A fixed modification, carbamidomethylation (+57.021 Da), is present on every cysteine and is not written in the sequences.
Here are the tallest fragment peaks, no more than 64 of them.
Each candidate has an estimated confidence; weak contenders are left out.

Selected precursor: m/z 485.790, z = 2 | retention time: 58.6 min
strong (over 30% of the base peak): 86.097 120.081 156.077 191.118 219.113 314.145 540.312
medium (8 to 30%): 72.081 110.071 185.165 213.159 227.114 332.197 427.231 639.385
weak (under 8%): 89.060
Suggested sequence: FALVLLSAH, very high
Mods: none; Calculated monoisotopic mass: 969.5648 Da; Share of listed intensity explained: 99%; Bond coverage: 7 of 8; Species: Caulobacter vibrioides; Neutral mass: 969.565 Da; Peptide ends: one end was not made by the enzyme
Matched peaks: 72.08 = imm(V) | 86.10 = imm(L/I) | 110.07 = imm(H) | 120.08 = imm(F) | 156.08 = y1 | 185.17 = LV-CO internal | 191.12 = a2 | 213.16 = LV internal | 219.11 = b2 | 227.11 = y2 | 314.15 = y3 | 332.20 = b3 | 427.23 = y4 | 540.31 = y5 | 639.39 = y6

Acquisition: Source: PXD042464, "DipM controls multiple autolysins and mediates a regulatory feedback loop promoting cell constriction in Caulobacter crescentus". The sample analysed here came from Caulobacter vibrioides. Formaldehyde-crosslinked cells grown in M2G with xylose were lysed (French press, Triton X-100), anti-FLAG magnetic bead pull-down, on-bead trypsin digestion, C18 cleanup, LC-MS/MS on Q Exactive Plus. Conditions of this sample: strain: NA1000 derivative; material: cells; extract: anti-FLAG co-immunoprecipitation after formaldehyde crosslinking. The digestion used trypsin. Run on Q Exactive Plus, fragmented with HCD.